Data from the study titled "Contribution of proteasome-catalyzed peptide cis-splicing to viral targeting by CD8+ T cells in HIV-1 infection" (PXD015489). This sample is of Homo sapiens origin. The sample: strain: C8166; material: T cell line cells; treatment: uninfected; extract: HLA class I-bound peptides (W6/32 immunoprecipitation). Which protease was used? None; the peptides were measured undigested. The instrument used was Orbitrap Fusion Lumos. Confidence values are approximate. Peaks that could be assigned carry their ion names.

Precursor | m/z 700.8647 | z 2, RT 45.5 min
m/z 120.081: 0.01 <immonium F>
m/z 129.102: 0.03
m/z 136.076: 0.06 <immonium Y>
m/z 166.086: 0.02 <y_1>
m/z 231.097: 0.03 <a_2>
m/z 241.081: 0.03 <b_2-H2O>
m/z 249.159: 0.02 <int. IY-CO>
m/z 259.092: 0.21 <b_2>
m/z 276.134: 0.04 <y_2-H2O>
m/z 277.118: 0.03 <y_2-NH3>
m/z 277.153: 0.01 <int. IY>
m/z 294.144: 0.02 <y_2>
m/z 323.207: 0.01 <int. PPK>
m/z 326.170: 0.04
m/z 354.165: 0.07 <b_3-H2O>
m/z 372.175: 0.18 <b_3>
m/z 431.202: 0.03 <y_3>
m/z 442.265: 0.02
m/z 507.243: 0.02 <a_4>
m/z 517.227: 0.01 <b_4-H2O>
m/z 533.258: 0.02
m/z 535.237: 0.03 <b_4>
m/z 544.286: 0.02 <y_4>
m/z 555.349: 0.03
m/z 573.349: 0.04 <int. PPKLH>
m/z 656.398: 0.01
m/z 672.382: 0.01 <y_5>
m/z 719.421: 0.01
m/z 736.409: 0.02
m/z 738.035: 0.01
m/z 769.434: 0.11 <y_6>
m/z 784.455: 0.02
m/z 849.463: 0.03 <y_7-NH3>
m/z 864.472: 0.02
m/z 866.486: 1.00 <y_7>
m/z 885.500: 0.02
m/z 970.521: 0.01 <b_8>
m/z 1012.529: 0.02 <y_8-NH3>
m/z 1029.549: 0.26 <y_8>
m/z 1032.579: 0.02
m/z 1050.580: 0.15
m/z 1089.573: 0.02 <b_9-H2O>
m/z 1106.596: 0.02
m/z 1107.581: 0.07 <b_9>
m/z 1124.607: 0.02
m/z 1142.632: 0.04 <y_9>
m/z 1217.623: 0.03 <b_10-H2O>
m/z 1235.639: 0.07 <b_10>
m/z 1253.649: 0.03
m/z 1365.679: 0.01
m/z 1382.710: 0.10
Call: EEIYPPKLHQF - 0.99
Chemical formula: C67H97N15O18; Error: +0.9 ppm; Intensity explained: 81%; Bond coverage: 9 of 10; Species: Homo sapiens; Order not fixed by the main ion series: none